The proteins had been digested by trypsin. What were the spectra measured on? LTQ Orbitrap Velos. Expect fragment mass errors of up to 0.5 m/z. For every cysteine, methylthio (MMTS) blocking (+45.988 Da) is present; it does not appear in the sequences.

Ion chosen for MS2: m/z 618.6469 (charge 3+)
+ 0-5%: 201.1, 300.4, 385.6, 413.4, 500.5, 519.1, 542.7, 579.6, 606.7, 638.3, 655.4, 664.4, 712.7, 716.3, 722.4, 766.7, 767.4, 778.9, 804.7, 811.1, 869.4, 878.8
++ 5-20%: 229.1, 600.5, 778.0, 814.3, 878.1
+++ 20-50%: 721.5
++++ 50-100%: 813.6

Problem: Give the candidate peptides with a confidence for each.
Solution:
1) VEAINQAEGIIHDTESK, almost certain

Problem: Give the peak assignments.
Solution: 201.1 (a2) | 229.1 (b2) | 300.4 (b3) | 600.5 (y11^2) | 664.4 (y12^2) | 721.5 (y13^2) | 778.0 (y14^2) | 813.6 (y15^2) | 878.1 (y16^2)

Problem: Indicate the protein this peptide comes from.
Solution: Heat shock 70 kDa protein cognate 5 (BEMITA_LOCUS1721, A0A9P0C5N3), residues 584 to 600; the same sequence is also encoded elsewhere (other genes: 1).

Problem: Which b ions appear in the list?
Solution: b2 and b3.

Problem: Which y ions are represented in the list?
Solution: y11, y12, y13, y14, y15 and y16.